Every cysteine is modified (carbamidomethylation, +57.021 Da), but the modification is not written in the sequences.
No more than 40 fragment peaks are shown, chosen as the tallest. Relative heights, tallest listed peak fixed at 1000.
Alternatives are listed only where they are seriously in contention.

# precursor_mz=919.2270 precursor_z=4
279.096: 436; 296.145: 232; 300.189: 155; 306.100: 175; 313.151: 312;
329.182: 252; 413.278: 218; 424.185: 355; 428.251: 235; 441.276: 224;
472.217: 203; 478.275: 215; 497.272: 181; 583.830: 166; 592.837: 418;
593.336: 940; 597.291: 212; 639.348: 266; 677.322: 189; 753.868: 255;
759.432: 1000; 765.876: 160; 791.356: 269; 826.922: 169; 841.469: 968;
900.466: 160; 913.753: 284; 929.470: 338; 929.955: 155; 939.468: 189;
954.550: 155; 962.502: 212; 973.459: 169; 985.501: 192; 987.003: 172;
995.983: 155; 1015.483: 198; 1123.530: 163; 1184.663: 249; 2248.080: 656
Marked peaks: y8 (759.432), y12 (1184.663), y12 2+ (592.837), b4 (441.276), b8 (841.469), b9 +I (954.550), b19 2+ (985.501), b21 +YD (2248.080), y9-NH3 2+ (428.251), y10-H2O 2+ (478.275), y12-H2O 2+ (583.830), y17-H2O 2+ (900.466), b16-H2O 2+ (826.922), a3 (300.189), a4 (413.278), YD internal (279.096), PNT internal (313.151), NTI internal (329.182), PNTIA internal (497.272)
Proposed sequence: VDLIETGLIDSDKDGVADLYDLEPNTIAGVAVNTK
Confidence in the match: 0.60
Not ruled out: none
Measured neutral mass: 3672.879 Da

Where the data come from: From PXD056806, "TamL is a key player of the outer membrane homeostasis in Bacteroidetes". This one is from Flavobacterium johnsoniae. Protease: trypsin. Instrument = timsTOF Pro.